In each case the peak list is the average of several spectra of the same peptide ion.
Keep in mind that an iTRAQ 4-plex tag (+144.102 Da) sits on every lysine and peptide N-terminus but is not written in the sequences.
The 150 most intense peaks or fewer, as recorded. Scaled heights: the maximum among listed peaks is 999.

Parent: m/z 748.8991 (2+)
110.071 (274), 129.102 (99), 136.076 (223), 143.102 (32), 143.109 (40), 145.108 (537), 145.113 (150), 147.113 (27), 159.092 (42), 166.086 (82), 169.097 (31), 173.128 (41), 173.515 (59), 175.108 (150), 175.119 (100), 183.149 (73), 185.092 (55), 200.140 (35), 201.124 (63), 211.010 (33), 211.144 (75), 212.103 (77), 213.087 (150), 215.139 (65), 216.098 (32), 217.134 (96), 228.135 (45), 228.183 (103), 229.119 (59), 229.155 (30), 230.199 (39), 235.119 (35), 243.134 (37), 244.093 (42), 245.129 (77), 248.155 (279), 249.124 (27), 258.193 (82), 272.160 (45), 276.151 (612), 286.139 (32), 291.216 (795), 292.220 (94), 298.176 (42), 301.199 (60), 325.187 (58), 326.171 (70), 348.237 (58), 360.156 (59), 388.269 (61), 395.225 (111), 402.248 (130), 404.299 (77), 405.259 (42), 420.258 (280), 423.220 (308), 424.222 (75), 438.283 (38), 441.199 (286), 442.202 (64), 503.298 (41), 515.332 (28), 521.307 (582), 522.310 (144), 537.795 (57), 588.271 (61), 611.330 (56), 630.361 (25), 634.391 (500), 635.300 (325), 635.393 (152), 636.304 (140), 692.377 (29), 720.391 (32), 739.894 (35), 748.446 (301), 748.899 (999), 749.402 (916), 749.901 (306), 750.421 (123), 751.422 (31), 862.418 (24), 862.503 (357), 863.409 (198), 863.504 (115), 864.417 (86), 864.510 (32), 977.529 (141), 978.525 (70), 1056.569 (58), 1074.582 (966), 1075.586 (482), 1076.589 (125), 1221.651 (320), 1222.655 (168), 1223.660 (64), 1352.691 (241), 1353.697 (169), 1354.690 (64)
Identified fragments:
ion	m/z
y1	291.216
y2	420.258
y3	521.307
y4	634.391
y6	862.503
y7	977.529
y8	1074.582
y8++	537.795
y9	1221.651
y9++	611.330
b1	276.151
b2	423.220
b4	635.300
b6	863.409
y2-H2O	402.248
y3-H2O	503.298
y8-H2O	1056.569
a1	248.155
a2	395.225
precursor-H2O++	739.894
precursor++	748.899
int(PD-CO)	185.092
int(DI-CO)	201.124
int(PD)	213.087
int(IT)	215.139
int(FP-CO)	217.134
int(DI)	229.119
int(FP)	245.129
int(PDI)	326.171
int(FPD)	360.156
int(PDID)	441.199
tag ion	145.108
y1 isotope	292.220
b2 isotope	424.222
int(PDID) isotope	442.202
y3 isotope	522.310
y4 isotope	635.393
b4 isotope	636.304
precursor++ isotope	749.402
precursor++ 2nd isotope	749.901
y6 isotope	863.504
b6 isotope	864.417
y6 2nd isotope	864.510
y7 isotope	978.525
y8 isotope	1075.586
y8 2nd isotope	1076.589
y9 isotope	1222.655
y9 2nd isotope	1223.660
ID: MFPDIDITEK [99%]
PTMs: only the fixed ones; Elemental formula: C62[13C]6H109N13[15N]2O20S; Theoretical neutral mass: 1495.7836 Da; Matched intensity: 76%

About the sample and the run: The sample was taken from Plasmodium falciparum. How were the ions fragmented? By HCD.